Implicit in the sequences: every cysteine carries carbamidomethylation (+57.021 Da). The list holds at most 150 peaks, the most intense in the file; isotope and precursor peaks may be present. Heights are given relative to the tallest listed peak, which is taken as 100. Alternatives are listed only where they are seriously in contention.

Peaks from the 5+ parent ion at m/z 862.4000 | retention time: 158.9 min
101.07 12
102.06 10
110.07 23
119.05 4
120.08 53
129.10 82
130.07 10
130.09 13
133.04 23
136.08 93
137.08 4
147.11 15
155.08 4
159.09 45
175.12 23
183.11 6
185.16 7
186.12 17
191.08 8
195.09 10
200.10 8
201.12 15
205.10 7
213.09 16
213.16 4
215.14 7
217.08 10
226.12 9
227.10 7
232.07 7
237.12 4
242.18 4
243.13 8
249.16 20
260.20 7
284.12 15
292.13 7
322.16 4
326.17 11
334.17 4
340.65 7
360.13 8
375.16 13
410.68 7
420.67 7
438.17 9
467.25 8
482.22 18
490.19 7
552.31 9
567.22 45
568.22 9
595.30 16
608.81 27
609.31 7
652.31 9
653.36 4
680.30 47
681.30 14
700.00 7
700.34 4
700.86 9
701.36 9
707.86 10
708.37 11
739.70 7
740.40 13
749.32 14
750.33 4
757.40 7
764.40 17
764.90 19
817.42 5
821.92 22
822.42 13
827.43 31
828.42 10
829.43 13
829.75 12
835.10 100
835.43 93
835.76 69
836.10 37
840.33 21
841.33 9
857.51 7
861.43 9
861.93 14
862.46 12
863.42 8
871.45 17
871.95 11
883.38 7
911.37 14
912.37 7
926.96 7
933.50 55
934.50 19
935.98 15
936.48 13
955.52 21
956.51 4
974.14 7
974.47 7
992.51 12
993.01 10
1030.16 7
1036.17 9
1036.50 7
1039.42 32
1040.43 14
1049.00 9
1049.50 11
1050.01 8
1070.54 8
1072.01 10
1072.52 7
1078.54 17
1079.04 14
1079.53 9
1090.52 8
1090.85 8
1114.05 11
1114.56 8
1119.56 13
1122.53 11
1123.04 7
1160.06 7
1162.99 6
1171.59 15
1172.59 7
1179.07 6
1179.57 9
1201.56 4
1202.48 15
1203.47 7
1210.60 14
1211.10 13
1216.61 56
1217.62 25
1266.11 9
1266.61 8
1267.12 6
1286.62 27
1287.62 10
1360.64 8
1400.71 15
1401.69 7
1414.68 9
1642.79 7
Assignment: HGDQEICAQYWGEGKQ(+0.98)TYGDIEVDLKDTDKSSTYTLR (70%); HGDQEICAQYWGEGKQTYGDIEVDLKDTDKSSTYTLR picked at isotope +1 (30%)
Source protein: Receptor-type tyrosine-protein phosphatase C (PTPRC, P08575)
Residues: 1066-1102
Taxon: Homo sapiens
Interpreted peaks, assuming the first: 101.07 = imm. Q, 102.06 = imm. E, 110.07 = imm. H, 133.04 = imm. C(cam), 136.08 = imm. Y, 137.08 = imm. Y isotope, 159.09 = imm. W, 175.12 = y1, 186.12 = y3-H2O²⁺, 195.09 = b2, 200.10 = int(AQ), 215.14 = int(TL), 217.08 = int(DT), 232.07 = int(CA), 242.18 = int(LK), 243.13 = int(EI), 292.13 = int(QY), 340.65 = b6²⁺, 360.13 = int(CAQ), 420.67 = b7²⁺, 438.17 = b4, 552.31 = y4, 567.22 = b5, 568.22 = b5 isotope, 653.36 = y5, 680.30 = b6, 707.86 = y12²⁺, 740.40 = y6, 764.40 = y13²⁺, 821.92 = y14²⁺, 822.42 = y14²⁺ isotope, 827.43 = y7, 840.33 = b7, 841.33 = b7 isotope, 871.45 = y15²⁺, 871.95 = y15²⁺ isotope, 883.38 = a8, 911.37 = b8, 912.37 = b8 isotope, 926.96 = y16-H2O²⁺, 935.98 = y16²⁺, 955.52 = y8, 974.14 = y26³⁺, 992.51 = y17²⁺, 993.01 = y17²⁺ isotope, 1036.17 = y27³⁺, 1036.50 = y27³⁺ isotope, 1039.42 = b9, 1040.43 = b9 isotope, 1070.54 = y9, 1078.54 = y19²⁺, 1079.04 = y19²⁺ isotope, 1090.52 = y28³⁺, 1090.85 = y28³⁺ isotope, 1160.06 = y20²⁺, 1162.99 = b20²⁺, 1171.59 = y10, 1172.59 = y10 isotope, 1202.48 = b10, 1203.47 = b10 isotope, 1210.60 = y21²⁺, 1211.10 = y21²⁺ isotope, 1266.11 = y22-H2O²⁺, 1266.61 = y22-H2O²⁺ isotope, 1267.12 = y22-H2O²⁺ 2nd isotope, 1286.62 = y11, 1287.62 = y11 isotope

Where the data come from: The origin of the sample is Homo sapiens. Sample details: material: peripheral blood mononuclear cells; treatment: untreated control; extract: cytoplasmic proteins; method: LC-MS/MS, Q Exactive. Digested with trypsin. How were the ions fragmented? By HCD.